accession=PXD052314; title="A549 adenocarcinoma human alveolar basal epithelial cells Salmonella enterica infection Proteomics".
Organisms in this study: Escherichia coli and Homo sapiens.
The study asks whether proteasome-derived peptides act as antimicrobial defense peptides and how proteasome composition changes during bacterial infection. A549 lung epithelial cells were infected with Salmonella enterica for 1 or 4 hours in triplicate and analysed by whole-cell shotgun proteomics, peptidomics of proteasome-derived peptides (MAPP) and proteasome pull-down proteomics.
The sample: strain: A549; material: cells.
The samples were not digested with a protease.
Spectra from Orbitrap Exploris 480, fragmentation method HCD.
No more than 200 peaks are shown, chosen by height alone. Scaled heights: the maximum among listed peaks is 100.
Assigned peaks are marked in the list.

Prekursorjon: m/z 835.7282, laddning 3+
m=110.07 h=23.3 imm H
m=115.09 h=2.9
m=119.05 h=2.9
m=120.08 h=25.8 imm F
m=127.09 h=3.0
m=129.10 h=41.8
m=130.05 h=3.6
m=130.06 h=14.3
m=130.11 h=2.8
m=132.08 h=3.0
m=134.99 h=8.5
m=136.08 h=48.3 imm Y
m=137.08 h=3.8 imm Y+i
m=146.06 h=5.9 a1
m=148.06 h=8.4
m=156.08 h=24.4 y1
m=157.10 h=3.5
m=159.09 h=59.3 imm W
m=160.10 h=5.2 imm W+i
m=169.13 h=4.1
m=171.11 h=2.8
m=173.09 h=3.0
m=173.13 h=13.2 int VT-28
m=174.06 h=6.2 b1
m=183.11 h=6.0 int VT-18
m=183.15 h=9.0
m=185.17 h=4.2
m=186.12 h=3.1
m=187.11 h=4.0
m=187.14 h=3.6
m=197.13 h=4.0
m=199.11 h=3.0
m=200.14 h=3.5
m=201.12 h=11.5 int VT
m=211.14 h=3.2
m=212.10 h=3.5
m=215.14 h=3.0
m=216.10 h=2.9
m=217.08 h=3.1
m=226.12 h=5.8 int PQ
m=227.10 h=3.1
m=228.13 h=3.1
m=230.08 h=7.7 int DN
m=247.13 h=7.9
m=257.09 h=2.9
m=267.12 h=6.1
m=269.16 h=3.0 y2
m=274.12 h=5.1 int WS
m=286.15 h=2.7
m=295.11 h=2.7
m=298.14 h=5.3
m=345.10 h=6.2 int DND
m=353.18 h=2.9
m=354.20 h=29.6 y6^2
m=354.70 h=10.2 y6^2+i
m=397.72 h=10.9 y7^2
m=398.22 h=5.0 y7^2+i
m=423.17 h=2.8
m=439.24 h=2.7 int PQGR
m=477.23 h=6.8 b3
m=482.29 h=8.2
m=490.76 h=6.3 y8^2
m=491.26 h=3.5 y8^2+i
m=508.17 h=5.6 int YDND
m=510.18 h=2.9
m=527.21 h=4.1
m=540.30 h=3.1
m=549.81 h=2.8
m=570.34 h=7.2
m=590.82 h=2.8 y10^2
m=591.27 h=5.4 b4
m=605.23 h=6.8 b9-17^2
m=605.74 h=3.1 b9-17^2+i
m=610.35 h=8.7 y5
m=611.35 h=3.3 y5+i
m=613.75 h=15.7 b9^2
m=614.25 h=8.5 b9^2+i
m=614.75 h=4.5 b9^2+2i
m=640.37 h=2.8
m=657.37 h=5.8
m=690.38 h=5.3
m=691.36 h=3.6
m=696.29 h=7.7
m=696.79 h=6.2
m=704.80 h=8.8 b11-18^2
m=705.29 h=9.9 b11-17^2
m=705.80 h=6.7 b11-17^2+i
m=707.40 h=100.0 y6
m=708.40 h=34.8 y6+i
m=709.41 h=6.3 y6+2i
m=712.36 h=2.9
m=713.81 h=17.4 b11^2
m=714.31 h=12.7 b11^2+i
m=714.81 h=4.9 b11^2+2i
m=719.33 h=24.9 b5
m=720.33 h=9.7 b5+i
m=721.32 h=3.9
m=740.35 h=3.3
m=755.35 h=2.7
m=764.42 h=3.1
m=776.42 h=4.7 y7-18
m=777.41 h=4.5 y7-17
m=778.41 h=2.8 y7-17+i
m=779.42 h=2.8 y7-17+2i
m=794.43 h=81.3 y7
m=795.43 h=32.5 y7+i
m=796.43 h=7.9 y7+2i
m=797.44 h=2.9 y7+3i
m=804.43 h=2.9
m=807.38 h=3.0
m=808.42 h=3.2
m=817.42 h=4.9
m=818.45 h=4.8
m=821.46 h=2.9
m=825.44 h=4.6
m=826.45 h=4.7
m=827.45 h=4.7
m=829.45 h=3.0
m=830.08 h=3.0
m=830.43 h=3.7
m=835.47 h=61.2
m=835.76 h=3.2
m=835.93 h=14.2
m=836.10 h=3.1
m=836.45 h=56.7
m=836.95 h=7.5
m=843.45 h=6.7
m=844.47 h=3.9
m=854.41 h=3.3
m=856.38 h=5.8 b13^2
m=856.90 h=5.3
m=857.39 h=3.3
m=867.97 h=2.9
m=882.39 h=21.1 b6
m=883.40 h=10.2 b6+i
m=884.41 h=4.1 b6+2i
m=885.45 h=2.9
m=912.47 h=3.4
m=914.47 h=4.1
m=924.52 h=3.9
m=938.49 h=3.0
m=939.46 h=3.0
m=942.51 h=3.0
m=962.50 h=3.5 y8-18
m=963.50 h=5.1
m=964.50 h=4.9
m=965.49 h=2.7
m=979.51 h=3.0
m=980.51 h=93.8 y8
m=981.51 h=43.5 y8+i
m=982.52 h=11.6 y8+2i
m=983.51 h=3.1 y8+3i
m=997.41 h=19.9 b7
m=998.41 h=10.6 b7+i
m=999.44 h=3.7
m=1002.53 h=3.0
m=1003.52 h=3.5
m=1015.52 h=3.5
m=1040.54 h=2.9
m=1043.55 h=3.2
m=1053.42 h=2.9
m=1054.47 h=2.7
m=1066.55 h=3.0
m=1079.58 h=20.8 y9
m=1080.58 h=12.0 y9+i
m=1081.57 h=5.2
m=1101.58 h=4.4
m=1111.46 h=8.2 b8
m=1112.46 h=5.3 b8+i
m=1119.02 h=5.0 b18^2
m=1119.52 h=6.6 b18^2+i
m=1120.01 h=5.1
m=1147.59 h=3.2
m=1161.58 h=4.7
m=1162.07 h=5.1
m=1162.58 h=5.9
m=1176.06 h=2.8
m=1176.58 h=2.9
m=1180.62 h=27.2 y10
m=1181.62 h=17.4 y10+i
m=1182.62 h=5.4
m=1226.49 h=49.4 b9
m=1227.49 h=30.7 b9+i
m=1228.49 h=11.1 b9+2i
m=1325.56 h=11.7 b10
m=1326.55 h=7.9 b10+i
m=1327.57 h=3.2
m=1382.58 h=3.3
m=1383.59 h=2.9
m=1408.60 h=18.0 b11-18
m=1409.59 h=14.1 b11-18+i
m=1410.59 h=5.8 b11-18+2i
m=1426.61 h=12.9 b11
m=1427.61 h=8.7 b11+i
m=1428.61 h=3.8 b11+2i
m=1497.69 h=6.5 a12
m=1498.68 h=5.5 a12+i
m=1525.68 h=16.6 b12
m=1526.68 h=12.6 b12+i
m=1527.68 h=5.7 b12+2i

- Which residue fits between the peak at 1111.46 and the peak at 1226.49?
  The gap is 115.03, which matches aspartate (D), residue mass 115.03.

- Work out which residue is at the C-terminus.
  Histidine, written H.

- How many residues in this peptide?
  The peptide is 20 residues long.

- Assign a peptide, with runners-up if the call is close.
  [Acetyl]-MFRNQYDNDVTVWSPQGRIH (0.99)

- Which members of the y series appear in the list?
  y1, y2, y5, y6, y7, y8, y9 and y10.